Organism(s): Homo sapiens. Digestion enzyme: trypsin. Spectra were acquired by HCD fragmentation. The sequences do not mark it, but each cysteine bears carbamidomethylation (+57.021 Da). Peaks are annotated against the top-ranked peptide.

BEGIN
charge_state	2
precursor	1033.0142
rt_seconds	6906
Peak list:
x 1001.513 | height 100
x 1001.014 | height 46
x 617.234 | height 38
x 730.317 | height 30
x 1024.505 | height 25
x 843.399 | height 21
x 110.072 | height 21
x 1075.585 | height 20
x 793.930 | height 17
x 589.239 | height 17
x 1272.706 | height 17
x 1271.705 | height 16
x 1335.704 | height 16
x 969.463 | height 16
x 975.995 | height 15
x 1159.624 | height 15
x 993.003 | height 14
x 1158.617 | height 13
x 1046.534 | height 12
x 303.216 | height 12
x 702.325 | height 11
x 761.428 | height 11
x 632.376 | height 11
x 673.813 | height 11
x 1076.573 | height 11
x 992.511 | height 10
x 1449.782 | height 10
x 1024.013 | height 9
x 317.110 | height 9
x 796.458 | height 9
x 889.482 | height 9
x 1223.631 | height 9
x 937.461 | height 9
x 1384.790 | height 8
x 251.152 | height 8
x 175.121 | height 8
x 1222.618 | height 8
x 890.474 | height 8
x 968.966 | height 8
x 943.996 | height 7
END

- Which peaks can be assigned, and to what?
  y2 +RK at 303.216, y5 +SLE at 632.376, y6 +E at 761.428, y7 +Q at 889.482, y9 +SV at 1075.585, y10 +M[+15.9949] at 1222.618, y11 +L at 1335.704, b3 +DSN at 317.110, b5 +YH at 617.234, b6 +L at 730.317, b7 +L at 843.399, y10-CH4SO at 1158.617, y11-CH4SO at 1271.705, y12-CH4SO at 1384.790, a5 at 589.239, a6 at 702.325, precursor-CH4SO^2 at 1001.014, precursor-H2O^2 at 1024.013, precursor-NH3^2 at 1024.505, imm. H at 110.072, precursor-CH4SO^2 M+1 at 1001.513, y10-CH4SO M+1 at 1159.624, y10 M+1 at 1223.631, y11-CH4SO M+1 at 1272.706

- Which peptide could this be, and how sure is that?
  DSNYHLLM[+15.9949]SVQESLERK
ID confidence: almost certain